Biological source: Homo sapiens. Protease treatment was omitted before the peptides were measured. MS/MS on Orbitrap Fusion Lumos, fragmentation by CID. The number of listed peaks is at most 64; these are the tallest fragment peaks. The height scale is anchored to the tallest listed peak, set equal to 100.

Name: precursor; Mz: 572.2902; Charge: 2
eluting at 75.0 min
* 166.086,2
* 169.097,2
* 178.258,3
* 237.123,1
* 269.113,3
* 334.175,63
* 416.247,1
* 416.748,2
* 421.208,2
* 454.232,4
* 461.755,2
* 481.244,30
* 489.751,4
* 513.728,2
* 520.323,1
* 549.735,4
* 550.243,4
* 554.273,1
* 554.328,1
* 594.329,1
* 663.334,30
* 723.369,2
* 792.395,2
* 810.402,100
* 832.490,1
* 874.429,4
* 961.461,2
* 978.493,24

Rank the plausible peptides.
KYEELFPAF
Conf.: 0.99

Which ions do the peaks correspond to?
166.086 -> y1; 169.097 -> int. PA; 237.123 -> y2; 334.175 -> y3; 421.208 -> b3; 454.232 -> b7++; 481.244 -> y4; 489.751 -> b8++; 594.329 -> y5; 663.334 -> b5; 723.369 -> y6; 792.395 -> b6-H2O; 810.402 -> b6; 961.461 -> b8-NH3; 978.493 -> b8

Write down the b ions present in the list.
b3, b5, b6, b7 and b8.